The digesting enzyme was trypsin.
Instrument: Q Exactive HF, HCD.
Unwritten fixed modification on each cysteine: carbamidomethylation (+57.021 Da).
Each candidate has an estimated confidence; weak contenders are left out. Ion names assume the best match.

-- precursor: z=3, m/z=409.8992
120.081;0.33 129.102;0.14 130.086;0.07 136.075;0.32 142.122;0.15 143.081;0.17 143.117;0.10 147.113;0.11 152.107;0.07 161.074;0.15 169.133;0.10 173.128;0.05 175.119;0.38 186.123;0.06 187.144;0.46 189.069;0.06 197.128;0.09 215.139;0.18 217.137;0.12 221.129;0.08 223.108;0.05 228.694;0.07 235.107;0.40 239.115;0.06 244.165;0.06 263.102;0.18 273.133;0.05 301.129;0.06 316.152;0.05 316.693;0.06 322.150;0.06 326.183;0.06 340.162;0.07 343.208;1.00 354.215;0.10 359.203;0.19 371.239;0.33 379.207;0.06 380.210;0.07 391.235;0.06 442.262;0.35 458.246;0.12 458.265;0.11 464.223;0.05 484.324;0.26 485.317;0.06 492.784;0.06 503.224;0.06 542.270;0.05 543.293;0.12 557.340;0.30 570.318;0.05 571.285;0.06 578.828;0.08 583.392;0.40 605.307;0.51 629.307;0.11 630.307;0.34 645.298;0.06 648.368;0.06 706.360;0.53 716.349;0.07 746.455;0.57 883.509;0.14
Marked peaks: immonium Y at 136.075; b2 at 143.081; y1 at 175.119; y3²⁺ at 186.123; internal-TTH-H2O at 322.150; internal-TTH at 340.162; y3-NH3 at 354.215; y3 at 371.239; y7²⁺ at 442.262; b5-H2O at 464.223; y4 at 484.324; y8²⁺ at 492.784; internal-TTHY at 503.224; y10-NH3²⁺ at 570.318; y10²⁺ at 578.828; y5 at 583.392; b6 at 645.298; y6 at 746.455; y7 at 883.509
Sequences that fit:
  AATTHYVLPVR (0.99)
Modified residues: none
Elemental formula: C56H90N16O15
Calculated monoisotopic mass: 1226.6772 Da
Precursor error: -1.1 ppm
Share of listed intensity explained: 33%
Bonds covered: 9 of 10
Measured neutral mass: 1226.676 Da